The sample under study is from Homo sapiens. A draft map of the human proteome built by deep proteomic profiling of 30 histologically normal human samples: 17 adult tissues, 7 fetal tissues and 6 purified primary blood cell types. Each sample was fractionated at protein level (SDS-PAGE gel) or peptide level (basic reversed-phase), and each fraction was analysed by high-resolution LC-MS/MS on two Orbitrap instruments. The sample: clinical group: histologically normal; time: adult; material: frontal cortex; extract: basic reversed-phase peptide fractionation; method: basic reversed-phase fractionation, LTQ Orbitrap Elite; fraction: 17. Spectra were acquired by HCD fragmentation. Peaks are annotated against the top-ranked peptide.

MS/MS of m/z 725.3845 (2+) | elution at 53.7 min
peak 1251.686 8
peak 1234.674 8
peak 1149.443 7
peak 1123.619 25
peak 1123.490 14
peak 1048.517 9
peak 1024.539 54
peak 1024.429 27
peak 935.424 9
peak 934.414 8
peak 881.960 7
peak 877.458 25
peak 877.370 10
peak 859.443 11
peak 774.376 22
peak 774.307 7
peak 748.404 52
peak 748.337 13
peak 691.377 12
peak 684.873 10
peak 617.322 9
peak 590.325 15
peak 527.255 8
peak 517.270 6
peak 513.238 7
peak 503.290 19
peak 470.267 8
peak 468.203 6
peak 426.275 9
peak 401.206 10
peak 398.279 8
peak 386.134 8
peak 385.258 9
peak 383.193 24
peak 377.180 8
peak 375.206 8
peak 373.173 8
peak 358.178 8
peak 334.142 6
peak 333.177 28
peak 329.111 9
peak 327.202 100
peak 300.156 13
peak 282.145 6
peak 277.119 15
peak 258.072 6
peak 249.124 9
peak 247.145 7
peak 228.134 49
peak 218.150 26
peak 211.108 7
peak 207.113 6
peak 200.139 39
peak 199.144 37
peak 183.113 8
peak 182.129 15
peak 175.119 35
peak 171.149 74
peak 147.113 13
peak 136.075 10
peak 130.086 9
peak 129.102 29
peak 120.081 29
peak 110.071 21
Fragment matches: b3+ = 327.202, a2+ = 171.149, y2-H2O+ = 200.139, b2+ = 199.144, imm. F = 120.081, y1-H2O+ = 129.102, y3+ = 333.177, y2+ = 218.150, y1+ = 147.113, int IDA = 300.156, b4+ = 426.275, y1-NH3+ = 130.086, a4+ = 398.279, int SGID = 373.173, int QVF = 375.206, int FEG = 334.142
Candidates:
1. VVQVFEGTSGIDAK, very high
Modifications: none
Calculated mass: 1448.7511 Da
Precursor mass error: +2.3 ppm
Intensity explained: 39%
Backbone bonds with an ion: 6 of 13
From protein: V-type proton ATPase subunit B, brain isoform (ATP6V1B2, P21281)
Location: 95-108
Residues the ladder does not order: F5-I11